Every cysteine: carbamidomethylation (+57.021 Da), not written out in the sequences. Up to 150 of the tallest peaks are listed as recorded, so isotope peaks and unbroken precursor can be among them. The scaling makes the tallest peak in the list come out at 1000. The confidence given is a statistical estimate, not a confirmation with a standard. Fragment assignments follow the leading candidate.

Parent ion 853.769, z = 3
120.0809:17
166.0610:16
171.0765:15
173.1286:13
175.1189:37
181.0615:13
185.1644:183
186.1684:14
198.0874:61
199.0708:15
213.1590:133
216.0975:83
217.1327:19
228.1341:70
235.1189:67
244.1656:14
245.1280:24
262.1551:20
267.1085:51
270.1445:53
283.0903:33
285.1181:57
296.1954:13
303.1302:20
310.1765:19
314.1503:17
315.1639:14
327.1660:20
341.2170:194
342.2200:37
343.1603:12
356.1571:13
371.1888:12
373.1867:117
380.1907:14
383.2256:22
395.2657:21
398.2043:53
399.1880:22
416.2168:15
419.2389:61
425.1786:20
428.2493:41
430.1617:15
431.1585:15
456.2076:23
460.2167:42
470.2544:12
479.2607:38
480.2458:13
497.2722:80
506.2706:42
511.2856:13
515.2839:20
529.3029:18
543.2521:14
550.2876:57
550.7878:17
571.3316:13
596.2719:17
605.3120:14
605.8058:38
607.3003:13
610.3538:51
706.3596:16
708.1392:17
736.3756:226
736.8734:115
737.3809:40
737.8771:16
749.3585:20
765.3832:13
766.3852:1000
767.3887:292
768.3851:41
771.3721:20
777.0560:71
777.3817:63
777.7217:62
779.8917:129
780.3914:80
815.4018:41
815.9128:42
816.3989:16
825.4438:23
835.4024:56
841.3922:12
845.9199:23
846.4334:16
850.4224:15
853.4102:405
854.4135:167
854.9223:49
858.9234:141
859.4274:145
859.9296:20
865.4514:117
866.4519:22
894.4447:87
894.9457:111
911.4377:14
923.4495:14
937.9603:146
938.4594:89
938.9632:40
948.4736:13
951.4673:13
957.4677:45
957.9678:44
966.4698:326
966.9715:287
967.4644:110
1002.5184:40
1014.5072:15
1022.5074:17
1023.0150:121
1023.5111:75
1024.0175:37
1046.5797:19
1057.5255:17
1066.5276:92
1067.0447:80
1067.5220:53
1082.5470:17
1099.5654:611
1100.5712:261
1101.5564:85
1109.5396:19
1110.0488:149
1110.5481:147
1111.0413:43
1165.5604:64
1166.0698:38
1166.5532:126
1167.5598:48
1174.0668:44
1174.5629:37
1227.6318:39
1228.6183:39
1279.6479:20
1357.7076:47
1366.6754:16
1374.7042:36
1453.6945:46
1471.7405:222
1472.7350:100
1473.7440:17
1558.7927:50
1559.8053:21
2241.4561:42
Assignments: 175.1189 y1 +R, 419.2389 y3 +PF, 506.2706 y4 +S, 766.3852 y6 +PY, 865.4514 y7 +V, 1002.5184 y8 +H, 1099.5654 y9 +P, 550.2876 y9 2+, 1227.6318 y10 +Q, 1374.7042 y11 +F, 1471.7405 y12 +P, 736.3756 y12 2+, 1558.7927 y13 +S, 779.8917 y13 2+, 815.4018 y14 2+ +A, 858.9234 y15 2+ +S, 894.4447 y16 2+ +A, 937.9603 y17 2+ +S, 966.4698 y18 2+ +G, 1023.0150 y19 2+ +L, 1066.5276 y20 2+ +S, 1110.0488 y21 2+ +S, 1174.0668 y22 2+ +Q, 213.1590 b2 +IV, 341.2170 b3 +Q, 428.2493 b4 +S, 515.2839 b5 +S, 245.1280 y4-NH3 2+, 749.3585 y6-NH3, 1082.5470 y9-NH3, 605.3120 y10-H2O 2+, 605.8058 y10-NH3 2+, 771.3721 y13-NH3 2+, 850.4224 y15-NH3 2+, 957.4677 y18-H2O 2+, 1014.5072 y19-NH3 2+, 1057.5255 y20-H2O 2+, 1165.5604 y22-NH3 2+, 497.2722 b5-H2O, 610.3538 b6-H2O, 825.4438 b9-H2O, 185.1644 a2, 198.0874 int(QS-H2O), 216.0975 int(QS), 228.1341 int(VQ), 235.1189 int(PH), 285.1181 int(QSS-H2O), 303.1302 int(QSS), 315.1639 int(VQS), 343.1603 int(SASP), 373.1867 int(PFQ), 460.2167 int(SPFQ), 607.3003 int(PFQPH), 120.0809 immonium F, 186.1684 a2 13C, 342.2200 b3 13C, 550.7878 y9 2+ 13C, 736.8734 y12 2+ 13C, 737.3809 y12 2+ 13C2, 737.8771 y12 2+ 13C3, 767.3887 y6 13C, 768.3851 y6 13C2, 780.3914 y13 2+ 13C, 859.4274 y15 2+ 13C, 859.9296 y15 2+ 13C2, 866.4519 y7 13C, 894.9457 y16 2+ 13C, 938.4594 y17 2+ 13C, 938.9632 y17 2+ 13C2, 957.9678 y18-H2O 2+ 13C, 966.9715 y18 2+ 13C, 1023.5111 y19 2+ 13C, 1024.0175 y19 2+ 13C2, 1100.5712 y9 13C, 1110.5481 y21 2+ 13C, 1111.0413 y21 2+ 13C2, 1166.0698 y22-NH3 2+ 13C, 1174.5629 y22 2+ 13C, 1472.7350 y12 13C, 1473.7440 y12 13C2, 1559.8053 y13 13C
Hits: {"IVQSSLGSASASPFQPHVPYSPFR": "high"}
Calculated monoisotopic mass: 2558.2918 Da; Intensity explained: 75%; Backbone bonds with an ion: 20 of 23; Protein match: Protein LSM14 homolog B (LSM14B, Q9BX40); Species: Homo sapiens; Observed mass: 2558.285 Da; Order taken from the database: I1-V2, P19-Y20, P22-F23

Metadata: Sample origin: Homo sapiens. The peptide ions were fragmented by HCD.